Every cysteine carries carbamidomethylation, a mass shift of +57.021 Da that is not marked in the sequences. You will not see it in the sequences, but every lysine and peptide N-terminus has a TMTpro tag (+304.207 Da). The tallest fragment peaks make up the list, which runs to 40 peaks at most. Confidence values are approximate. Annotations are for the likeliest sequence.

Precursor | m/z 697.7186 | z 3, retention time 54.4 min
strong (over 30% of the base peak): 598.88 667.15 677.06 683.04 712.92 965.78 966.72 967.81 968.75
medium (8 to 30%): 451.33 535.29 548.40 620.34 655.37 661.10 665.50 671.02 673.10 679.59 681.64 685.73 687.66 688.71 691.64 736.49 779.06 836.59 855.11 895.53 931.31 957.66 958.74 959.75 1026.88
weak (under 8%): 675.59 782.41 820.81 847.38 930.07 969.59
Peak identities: 451.33 [y1], 535.29 [b2], 598.88 [b5(2+)], 655.37 [b6(2+)], 667.15 [y3], 712.92 [b7(2+)], 779.06 [y8(2+)], 782.41 [y4], 820.81 [b9(2+)], 836.59 [y9(2+)], 895.53 [y5]
Interpretation: DDNKDIDSEK (prob. 99%)
PTMs: only the fixed ones; Theoretical neutral mass: 2090.1313 Da; Matched intensity: 25%; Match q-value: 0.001; From protein: Transcription elongation regulator 1 (Tcerg1, A0ABK0LU61); Position in protein: 642-651; Neutral mass: 2090.134 Da; Order not shown by the fragments: N3-D5, S8-E9

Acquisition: The sample was taken from Rattus norvegicus. The digestion used trypsin. Instrument and fragmentation method: Orbitrap Fusion Lumos, CID. Low-resolution MS/MS; allow 0.5 m/z on fragment masses.